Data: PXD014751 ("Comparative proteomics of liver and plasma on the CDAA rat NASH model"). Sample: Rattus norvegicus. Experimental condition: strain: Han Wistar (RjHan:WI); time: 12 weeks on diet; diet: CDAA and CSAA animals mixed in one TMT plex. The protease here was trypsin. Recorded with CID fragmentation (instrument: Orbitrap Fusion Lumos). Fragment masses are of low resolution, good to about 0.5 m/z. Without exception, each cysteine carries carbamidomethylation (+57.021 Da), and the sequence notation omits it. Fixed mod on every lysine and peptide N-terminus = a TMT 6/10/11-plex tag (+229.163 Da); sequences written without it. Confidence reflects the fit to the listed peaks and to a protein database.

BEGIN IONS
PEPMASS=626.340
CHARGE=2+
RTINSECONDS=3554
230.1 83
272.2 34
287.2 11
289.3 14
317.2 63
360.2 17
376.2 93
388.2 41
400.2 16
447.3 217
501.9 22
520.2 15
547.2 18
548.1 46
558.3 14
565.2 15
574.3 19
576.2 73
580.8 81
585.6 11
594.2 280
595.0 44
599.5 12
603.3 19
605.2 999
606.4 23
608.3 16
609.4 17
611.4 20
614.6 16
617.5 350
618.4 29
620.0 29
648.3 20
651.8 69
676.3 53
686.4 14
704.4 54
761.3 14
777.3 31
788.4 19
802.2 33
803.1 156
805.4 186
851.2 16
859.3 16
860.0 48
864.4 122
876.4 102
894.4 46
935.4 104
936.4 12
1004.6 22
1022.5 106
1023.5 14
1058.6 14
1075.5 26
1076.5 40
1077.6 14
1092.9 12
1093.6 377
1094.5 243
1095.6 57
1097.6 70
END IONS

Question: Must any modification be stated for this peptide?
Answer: Nope.

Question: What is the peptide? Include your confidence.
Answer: SACQEAK
Assignment confidence: very strong, 99%
Other possibilities: none found

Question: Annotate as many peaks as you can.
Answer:
mz,ion
376.2,y1
447.3,y2
576.2,y3
704.4,y4
864.4,y5
935.4,y6
317.2,b1
388.2,b2
548.1,b3
676.3,b4
805.4,b5
876.4,b6
777.3,a5
617.5,prec-H2O²⁺
936.4,y6 M+1

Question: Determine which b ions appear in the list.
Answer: b1, b2, b3, b4, b5 and b6.